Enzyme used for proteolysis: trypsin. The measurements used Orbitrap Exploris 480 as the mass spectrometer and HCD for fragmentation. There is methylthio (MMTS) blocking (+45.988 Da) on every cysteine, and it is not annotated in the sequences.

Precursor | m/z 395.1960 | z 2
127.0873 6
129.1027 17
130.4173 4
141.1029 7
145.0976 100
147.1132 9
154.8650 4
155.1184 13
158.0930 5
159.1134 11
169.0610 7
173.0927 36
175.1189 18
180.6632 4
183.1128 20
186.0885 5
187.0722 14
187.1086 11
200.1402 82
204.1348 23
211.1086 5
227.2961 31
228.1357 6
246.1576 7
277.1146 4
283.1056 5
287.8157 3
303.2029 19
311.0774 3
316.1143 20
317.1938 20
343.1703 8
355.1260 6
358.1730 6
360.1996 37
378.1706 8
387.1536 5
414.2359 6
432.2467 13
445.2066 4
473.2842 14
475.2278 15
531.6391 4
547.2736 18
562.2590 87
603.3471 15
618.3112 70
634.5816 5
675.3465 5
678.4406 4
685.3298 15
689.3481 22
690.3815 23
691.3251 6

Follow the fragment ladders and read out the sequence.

The precursor appears at m/z 395.1960 with charge 2+; its neutral mass is 788.377 Da.

y ions in order from the C-terminus, measured from water plus a proton (19.018):
y1 175.1189: +156.1011 = R
y3 360.1996: +185.0807 = tentatively A + N, or G + Q, order unknown
y4 475.2278: +115.0282 = D
y5 562.2590: +87.0312 = S
y6 675.3465: +113.0875 = L/I
Gap between the last y ion and the whole peptide (MH+): 114.04 = N

Result: NLSD<gap 185.0807>R, incomplete where a mass is shown. Read L as L or I.

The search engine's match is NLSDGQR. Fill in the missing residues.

185.0807 Da is GQ, whose residues add up to 185.080.
Its calculated mass is 788.378 Da, and the precursor gives 788.377.

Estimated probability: 0.95
Fragment assignments: 158.0930 is y1-NH3, 175.1189 is y1, 200.1402 is a2, 211.1086 is b2-NH3, 228.1357 is b2, 343.1703 is y3-NH3, 360.1996 is y3, 475.2278 is y4, 562.2590 is y5, 675.3465 is y6